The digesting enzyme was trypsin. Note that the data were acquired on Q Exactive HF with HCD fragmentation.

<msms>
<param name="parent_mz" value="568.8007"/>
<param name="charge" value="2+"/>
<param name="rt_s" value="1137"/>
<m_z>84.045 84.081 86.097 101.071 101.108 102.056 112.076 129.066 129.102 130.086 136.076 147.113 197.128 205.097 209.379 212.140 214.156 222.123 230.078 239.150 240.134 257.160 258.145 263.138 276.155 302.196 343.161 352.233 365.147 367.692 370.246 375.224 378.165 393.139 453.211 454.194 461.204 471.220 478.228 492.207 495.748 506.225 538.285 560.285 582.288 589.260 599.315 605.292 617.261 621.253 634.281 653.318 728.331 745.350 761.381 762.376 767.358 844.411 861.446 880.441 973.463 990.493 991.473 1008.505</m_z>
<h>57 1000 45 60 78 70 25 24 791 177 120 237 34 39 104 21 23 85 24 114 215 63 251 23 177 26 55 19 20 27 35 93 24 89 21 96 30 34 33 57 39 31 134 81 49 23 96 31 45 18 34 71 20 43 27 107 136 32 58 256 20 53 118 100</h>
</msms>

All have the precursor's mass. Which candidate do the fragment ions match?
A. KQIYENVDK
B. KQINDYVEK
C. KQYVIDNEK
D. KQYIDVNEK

The answer is B.

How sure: confident
Identified fragments: [(84.045, "Imm-E-H2O"), (84.081, "Imm-K-NH3"), (86.097, "Imm-L/I"), (101.071, "Imm-Q"), (101.108, "a(1)"), (102.056, "Imm-E"), (129.102, "y(1)-H2O"), (130.086, "y(1)-NH3"), (136.076, "Imm-Y"), (147.113, "y(1)"), (230.078, "int. ND"), (239.150, "b(2)-H2O"), (240.134, "b(2)-NH3"), (257.160, "b(2)"), (258.145, "y(2)-H2O"), (263.138, "int. YV"), (276.155, "y(2)"), (343.161, "int. IND"), (352.233, "b(3)-H2O"), (370.246, "b(3)"), (375.224, "y(3)"), (378.165, "int. DYV"), (393.139, "int. NDY"), (471.220, "int. QIND"), (492.207, "int. NDYV"), (495.748, "b(8)(2+)"), (506.225, "int. INDY"), (538.285, "y(4)"), (560.285, "precursor-NH3(2+)"), (582.288, "b(5)-NH3"), (599.315, "b(5)"), (653.318, "y(5)"), (745.350, "b(6)-NH3"), (762.376, "b(6)"), (767.358, "y(6)"), (861.446, "b(7)"), (880.441, "y(7)"), (973.463, "b(8)-NH3"), (990.493, "b(8)"), (991.473, "y(8)-NH3"), (1008.505, "y(8)")]